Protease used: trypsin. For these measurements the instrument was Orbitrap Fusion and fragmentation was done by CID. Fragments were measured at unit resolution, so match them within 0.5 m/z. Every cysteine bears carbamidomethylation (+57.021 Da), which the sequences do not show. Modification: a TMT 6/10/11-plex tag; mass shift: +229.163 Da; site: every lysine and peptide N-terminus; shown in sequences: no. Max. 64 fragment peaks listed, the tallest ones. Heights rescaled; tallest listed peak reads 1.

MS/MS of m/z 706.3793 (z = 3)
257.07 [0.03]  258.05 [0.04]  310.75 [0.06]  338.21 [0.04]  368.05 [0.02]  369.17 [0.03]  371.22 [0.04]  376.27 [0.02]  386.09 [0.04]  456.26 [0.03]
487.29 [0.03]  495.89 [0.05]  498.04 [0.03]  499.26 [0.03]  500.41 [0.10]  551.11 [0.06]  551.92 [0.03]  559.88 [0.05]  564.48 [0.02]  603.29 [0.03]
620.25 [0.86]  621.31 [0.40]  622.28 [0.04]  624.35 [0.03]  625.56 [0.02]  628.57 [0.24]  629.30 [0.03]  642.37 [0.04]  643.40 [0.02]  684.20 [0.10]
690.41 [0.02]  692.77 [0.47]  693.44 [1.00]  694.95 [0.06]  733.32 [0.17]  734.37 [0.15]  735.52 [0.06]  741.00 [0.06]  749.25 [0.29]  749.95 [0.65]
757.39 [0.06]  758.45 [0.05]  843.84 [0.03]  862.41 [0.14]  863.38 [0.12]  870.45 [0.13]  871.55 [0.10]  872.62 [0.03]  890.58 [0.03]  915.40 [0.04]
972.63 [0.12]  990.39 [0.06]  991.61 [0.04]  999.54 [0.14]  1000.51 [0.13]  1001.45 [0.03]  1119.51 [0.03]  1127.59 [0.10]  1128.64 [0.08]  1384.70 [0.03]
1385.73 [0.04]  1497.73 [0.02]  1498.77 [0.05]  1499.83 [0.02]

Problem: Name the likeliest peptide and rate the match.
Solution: LLWDLEQQELPANYR, probability 0.99

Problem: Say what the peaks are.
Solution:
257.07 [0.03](n/a)  258.05 [0.04](n/a)  310.75 [0.06](y5++)  338.21 [0.04](y2)  368.05 [0.02](n/a)  369.17 [0.03](n/a)  371.22 [0.04](n/a)  376.27 [0.02](n/a)  386.09 [0.04](n/a)  456.26 [0.03](b2)
487.29 [0.03](n/a)  495.89 [0.05](y8++)  498.04 [0.03](n/a)  499.26 [0.03](n/a)  500.41 [0.10](b6++)  551.11 [0.06](n/a)  551.92 [0.03](n/a)  559.88 [0.05](y9++)  564.48 [0.02](b7++)  603.29 [0.03](y5-NH3)
620.25 [0.86](y5)  621.31 [0.40](y5 M+1)  622.28 [0.04](n/a)  624.35 [0.03](n/a)  625.56 [0.02](n/a)  628.57 [0.24](b8++)  629.30 [0.03](n/a)  642.37 [0.04](b3)  643.40 [0.02](n/a)  684.20 [0.10](b9-H2O++ or b9-NH3++)
690.41 [0.02](n/a)  692.77 [0.47](b9++)  693.44 [1.00](n/a)  694.95 [0.06](n/a)  733.32 [0.17](y6)  734.37 [0.15](n/a)  735.52 [0.06](n/a)  741.00 [0.06](n/a)  749.25 [0.29](b10++)  749.95 [0.65](n/a)
757.39 [0.06](b4)  758.45 [0.05](n/a)  843.84 [0.03](n/a)  862.41 [0.14](y7)  863.38 [0.12](n/a)  870.45 [0.13](b5)  871.55 [0.10](n/a)  872.62 [0.03](n/a)  890.58 [0.03](b13++)  915.40 [0.04](n/a)
972.63 [0.12](n/a)  990.39 [0.06](y8)  991.61 [0.04](n/a)  999.54 [0.14](b6)  1000.51 [0.13](n/a)  1001.45 [0.03](n/a)  1119.51 [0.03](n/a)  1127.59 [0.10](b7)  1128.64 [0.08](b7 M+1)  1384.70 [0.03](b9)
1385.73 [0.04](n/a)  1497.73 [0.02](b10)  1498.77 [0.05](n/a)  1499.83 [0.02](n/a)

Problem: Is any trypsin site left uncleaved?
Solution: No missed cleavages.

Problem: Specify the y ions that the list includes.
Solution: y2, y5, y6, y7, y8 and y9.

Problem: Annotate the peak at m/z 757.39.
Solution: At m/z 757.39 the ion is b4, which denotes the first 4 residues (LLWD), charge 1+.